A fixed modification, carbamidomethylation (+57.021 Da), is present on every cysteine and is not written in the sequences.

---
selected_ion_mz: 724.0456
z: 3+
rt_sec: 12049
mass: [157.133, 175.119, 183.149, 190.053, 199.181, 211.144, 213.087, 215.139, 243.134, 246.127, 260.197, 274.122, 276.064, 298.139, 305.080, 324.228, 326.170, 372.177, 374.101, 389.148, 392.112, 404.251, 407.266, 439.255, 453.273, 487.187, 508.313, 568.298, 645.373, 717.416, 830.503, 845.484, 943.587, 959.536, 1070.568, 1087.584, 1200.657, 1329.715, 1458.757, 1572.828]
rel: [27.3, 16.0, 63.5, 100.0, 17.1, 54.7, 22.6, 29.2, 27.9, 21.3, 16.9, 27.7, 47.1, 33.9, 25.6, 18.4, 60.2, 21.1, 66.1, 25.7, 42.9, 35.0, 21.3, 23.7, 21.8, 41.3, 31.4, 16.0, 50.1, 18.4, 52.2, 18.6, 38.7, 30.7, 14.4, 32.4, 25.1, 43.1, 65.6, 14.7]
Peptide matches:
#1 LCDPLLEELQNSLHTFLK (99%)
Molecular formula: C97H156N24O30S
Calculated mass: 2169.1140 Da
Precursor error: +0.5 ppm
Bonds covered: 11 of 17
Protein match: Putative platelet-activating factor acetylhydrolase ib (A0A3Q0KHP9)
Residues: 200-217
Species: Schistosoma mansoni
Precursor neutral mass: 2169.115 Da
Order not shown by the fragments: L1-C2, P4-L6, E8-L9, S12-L13, L17-K18
Peak identities: y12+ at 1458.76; internal DPL at 326.17; y5+ at 645.37; y11+ at 1329.72; y9+ at 1087.58; y4+ at 508.31; y8+ at 959.54; b2+ at 274.12; b3+ at 389.15; internal DPLL at 439.26; internal PLLE at 453.27; y3+ at 407.27; a2+ at 246.13; internal LEE at 372.18; y7+ at 845.48; internal PLL at 324.23; y2+ at 260.20; y9-NH3+ at 1070.57

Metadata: Origin (species): Schistosoma mansoni. Sample details: material: male posterior third (back end); time: adult, 45 days after mouse infection; sex: male. Digestion: trypsin.